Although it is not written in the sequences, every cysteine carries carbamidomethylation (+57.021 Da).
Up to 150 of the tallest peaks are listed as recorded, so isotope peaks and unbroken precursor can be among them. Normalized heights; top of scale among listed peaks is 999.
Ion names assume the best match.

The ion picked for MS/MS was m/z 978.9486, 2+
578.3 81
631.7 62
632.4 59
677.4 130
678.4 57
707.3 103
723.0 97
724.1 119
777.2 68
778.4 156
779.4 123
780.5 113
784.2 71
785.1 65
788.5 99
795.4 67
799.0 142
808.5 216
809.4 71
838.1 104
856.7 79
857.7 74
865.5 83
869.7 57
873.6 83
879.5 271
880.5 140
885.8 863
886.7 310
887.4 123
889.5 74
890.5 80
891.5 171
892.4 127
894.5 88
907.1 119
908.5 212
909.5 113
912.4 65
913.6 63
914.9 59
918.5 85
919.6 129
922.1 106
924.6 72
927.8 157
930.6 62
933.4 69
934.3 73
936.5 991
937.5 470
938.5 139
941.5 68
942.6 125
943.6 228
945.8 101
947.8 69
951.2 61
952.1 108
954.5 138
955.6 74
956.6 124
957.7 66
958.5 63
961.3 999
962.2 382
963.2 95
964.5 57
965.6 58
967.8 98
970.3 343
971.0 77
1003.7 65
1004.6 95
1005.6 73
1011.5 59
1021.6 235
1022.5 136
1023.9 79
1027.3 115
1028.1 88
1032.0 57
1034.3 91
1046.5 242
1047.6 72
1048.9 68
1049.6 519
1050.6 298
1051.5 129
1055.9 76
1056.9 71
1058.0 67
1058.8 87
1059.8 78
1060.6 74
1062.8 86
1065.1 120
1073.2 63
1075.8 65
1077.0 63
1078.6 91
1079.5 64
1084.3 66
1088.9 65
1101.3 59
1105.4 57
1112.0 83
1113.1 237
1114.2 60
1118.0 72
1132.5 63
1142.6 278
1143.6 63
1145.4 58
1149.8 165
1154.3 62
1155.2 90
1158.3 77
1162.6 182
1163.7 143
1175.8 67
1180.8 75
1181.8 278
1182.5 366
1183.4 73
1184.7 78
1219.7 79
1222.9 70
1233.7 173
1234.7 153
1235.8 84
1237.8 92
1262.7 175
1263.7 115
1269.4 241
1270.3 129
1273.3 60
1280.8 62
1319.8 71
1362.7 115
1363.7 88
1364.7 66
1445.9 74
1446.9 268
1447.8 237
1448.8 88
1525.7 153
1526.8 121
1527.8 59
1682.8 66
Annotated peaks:
* 677.4 = y5
* 808.5 = y6 +M
* 879.5 = y7 +A
* 936.5 = y8 +G
* 1049.6 = y9 +I
* 1162.6 = y10 +I
* 1233.7 = y11 +A
* 1362.7 = y12 +E
* 1525.7 = y13 +Y
* 795.4 = b7
* 908.5 = b8 +I
* 1021.6 = b9 +I
* 1078.6 = b10 +G
* 1149.8 = b11 +A
* 1280.8 = b12 +M
* 918.5 = y8-H2O
* 578.3 = b5-NH3
* 707.3 = b6-NH3
* 778.4 = b7-NH3
* 890.5 = b8-H2O
* 891.5 = b8-NH3
* 1004.6 = b9-NH3
* 1262.7 = b12-H2O
* 970.3 = precursor-H2O²⁺
* 678.4 = y5 13C
* 809.4 = y6 13C
* 880.5 = y7 13C
* 909.5 = b8 13C
* 937.5 = y8 13C
* 1005.6 = b9-NH3 13C
* 1022.5 = b9 13C
* 1050.6 = y9 13C
* 1079.5 = b10 13C
* 1163.7 = y10 13C
* 1234.7 = y11 13C
* 1363.7 = y12 13C
* 1526.8 = y13 13C
Ranked matches:
1. QFGVYEAIIGAMDEEER - near certain
Mods: none | Theoretical neutral mass: 1955.8935 Da | Matched intensity: 34% | Backbone bonds with an ion: 9 of 16 | Neutral mass: 1955.883 Da

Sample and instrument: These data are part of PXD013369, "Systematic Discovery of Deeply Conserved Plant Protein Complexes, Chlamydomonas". Taxonomy: Chlamydomonas reinhardtii. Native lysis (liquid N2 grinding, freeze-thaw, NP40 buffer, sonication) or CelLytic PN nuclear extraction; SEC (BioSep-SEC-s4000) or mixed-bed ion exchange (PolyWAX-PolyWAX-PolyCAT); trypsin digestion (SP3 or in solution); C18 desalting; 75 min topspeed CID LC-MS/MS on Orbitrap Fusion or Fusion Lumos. The protein sample was treated with trypsin for digestion. Fragment tolerance: 0.5 m/z.